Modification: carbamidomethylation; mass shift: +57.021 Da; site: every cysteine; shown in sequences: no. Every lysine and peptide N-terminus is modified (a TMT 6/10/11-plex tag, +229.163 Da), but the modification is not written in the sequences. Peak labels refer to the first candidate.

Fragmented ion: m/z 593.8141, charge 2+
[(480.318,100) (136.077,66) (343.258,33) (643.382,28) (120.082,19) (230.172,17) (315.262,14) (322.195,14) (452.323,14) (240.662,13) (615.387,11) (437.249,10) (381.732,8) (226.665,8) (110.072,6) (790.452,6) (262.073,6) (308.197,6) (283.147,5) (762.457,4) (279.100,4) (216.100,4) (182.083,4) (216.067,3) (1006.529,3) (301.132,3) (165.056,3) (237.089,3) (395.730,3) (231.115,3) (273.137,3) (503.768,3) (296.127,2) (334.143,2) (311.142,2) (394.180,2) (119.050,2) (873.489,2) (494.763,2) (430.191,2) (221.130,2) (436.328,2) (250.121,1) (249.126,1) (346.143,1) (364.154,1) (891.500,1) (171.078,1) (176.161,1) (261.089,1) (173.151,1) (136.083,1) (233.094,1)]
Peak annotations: 480.318 b2 | 136.077 imm Y | 343.258 b1 | 643.382 b3 | 120.082 imm F | 230.172 intact tag | 315.262 a1 | 452.323 a2 | 615.387 a3 | 437.249 b5-H2O^2+ | 110.072 imm H | 790.452 b4 | 283.147 int YF-CO | 762.457 a4 | 279.100 y2-NH3 | 216.100 int TN | 182.083 y1 | 301.132 int HY | 395.730 b4^2+ | 231.115 int FT-H2O | 273.137 int HY-CO | 296.127 y2 | 311.142 int YF | 873.489 b5-H2O | 494.763 b6-NH3^2+ | 221.130 int FT-CO | 249.126 int FT | 891.500 b5
Putative IDs:
- IHYFTNY: very strong, 98%
Elemental formula: C55[13C]4H80N11[15N]O14
Calculated monoisotopic mass: 1185.6021 Da
Precursor mass error: +9.7 ppm
Matched intensity: 80%
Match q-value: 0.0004
Species: Desulfitobacterium hafniense
Residues whose order the peaks leave open: none

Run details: Source species: Desulfitobacterium hafniense DCB-2. Conditions of this sample: strain: DCB-2; material: cells; extract: OFF-Gel peptide fraction; fraction: 09. The peptides come from proteins digested with trypsin. The spectra come from Orbitrap Fusion Lumos, and fragmentation was by HCD.